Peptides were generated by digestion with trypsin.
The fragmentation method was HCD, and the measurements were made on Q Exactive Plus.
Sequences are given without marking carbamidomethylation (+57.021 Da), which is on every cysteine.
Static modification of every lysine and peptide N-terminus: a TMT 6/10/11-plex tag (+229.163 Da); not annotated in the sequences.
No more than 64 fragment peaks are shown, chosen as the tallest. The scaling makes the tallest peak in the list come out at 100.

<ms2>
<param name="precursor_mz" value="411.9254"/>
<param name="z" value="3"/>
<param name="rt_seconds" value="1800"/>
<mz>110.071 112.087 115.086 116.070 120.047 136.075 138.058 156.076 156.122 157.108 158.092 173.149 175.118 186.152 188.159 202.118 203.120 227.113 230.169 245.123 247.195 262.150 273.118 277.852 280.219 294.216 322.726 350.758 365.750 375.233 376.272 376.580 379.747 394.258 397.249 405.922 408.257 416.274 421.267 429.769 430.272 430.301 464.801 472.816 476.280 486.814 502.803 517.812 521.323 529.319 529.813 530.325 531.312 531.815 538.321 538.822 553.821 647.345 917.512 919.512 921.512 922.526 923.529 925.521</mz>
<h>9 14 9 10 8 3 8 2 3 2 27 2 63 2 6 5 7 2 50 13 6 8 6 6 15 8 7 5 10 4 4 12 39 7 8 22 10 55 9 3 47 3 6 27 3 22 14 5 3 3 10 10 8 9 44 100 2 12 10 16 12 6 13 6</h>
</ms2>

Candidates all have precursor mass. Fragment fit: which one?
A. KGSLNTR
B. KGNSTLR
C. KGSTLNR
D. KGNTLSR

D. Totals of matched b and y ions: 5 for A, 7 for B, 5 for C and 11 for D.

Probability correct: 0.99
Annotated peaks:
175.118 y1
262.150 y2
375.233 y3
476.280 y4
647.345 y6
294.216 b1^2
322.726 b2^2
379.747 b3^2
430.272 b4^2
486.814 b5^2
530.325 b6^2
157.108 y1-H2O
158.092 y1-NH3
245.123 y2-NH3
421.267 b4-H2O^2
521.323 b6-H2O^2
405.922 precursor-H2O^3
273.118 internal GNT
112.087 immonium R-NH3
230.169 cleaved tag